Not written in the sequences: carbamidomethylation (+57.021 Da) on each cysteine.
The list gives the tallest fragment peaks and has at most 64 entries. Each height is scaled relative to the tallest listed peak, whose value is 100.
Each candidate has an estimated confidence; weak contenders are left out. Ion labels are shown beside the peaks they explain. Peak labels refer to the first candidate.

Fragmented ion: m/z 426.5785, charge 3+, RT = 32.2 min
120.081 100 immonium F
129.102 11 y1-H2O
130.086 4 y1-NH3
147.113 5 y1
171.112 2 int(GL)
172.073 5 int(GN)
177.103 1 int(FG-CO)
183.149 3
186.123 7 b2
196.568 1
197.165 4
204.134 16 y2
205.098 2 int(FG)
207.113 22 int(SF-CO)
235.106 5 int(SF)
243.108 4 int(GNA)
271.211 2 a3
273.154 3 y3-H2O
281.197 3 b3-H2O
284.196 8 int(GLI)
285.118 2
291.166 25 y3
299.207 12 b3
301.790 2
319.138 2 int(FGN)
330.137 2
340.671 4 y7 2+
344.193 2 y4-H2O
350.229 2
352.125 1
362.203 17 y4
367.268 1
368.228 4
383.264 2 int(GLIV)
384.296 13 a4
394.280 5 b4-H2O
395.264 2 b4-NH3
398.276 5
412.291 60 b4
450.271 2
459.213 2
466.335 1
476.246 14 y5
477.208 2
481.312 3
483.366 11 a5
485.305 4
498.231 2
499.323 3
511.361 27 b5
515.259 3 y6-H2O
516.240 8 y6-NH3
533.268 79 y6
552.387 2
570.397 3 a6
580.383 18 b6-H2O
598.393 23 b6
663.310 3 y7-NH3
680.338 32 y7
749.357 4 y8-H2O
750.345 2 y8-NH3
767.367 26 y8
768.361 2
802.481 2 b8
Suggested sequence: KGLIVSFGNASGK
Match confidence: 99%
Modifications: none
Molecular formula: C57H96N16O17
Error: -0.2 ppm
Matched intensity: 92%
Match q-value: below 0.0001
Protein: Probable quinone oxidoreductase (SMACR_01165, A0A8S8ZBI7)
Location: 245-257
Organism: Sordaria macrospora
Precursor neutral mass: 1276.714 Da
Stretches of unproven order: K1-G2

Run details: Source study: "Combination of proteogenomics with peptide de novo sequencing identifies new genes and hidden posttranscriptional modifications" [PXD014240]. The sample was sourced from Sordaria macrospora. Conditions of this sample: strain: R19027 (wild type); genotype: wild type; genome: PRJNA391581; material: mycelium; time: 7 days; medium: BMM liquid medium; method: trypsin digestion, pH 8. Peptides were produced with trypsin as the protease.